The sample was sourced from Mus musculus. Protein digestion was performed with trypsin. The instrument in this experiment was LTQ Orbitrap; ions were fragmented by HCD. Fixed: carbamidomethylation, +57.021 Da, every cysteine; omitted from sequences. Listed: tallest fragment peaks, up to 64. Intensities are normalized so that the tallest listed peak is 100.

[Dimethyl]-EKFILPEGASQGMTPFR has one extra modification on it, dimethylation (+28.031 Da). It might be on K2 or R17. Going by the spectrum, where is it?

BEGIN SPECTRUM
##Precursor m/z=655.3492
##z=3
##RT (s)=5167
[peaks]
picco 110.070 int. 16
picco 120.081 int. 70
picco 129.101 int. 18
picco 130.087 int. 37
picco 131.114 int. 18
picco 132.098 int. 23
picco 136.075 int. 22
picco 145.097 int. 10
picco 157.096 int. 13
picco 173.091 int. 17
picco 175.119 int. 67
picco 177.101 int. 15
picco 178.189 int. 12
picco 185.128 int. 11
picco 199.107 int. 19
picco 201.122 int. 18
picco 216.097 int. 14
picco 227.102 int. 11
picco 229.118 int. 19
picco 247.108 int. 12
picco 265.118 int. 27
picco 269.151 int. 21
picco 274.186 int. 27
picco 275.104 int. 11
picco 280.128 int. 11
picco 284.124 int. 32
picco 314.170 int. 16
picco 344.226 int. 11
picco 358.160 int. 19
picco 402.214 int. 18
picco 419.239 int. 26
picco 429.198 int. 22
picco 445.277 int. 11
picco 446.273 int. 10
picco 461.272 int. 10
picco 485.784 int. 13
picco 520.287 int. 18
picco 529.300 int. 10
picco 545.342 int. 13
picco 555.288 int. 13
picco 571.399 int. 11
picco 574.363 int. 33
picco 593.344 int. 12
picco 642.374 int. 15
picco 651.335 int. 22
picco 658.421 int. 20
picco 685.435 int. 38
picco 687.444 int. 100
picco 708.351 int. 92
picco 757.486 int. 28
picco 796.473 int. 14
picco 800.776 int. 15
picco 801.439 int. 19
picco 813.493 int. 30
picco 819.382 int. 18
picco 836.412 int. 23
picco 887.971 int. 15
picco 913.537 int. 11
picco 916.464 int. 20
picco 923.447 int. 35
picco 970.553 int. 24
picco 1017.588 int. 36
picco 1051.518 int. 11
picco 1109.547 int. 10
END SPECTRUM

A fit to y1 at 175.119, b5 at 687.444 and y6 at 708.351 is obtained with K2 and not with R17. Site = K2; peptide = [Dimethyl]-EK[Dimethyl]FILPEGASQGMTPFR.

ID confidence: probable
Peak identities:
175.119: y1
419.239: y3
520.287: y4
651.335: y5
708.351: y6
836.412: y7
923.447: y8
1051.518: y10
461.272: b3
574.363: b4
687.444: b5
344.226: b5²⁺
913.537: b7
970.553: b8
485.784: b8²⁺
402.214: y3-NH3
819.382: y7-NH3
130.087: a1
199.107: int(TP)
216.097: int(SQ)
227.102: int(PE)
284.124: int(PEG)
120.081: imm. F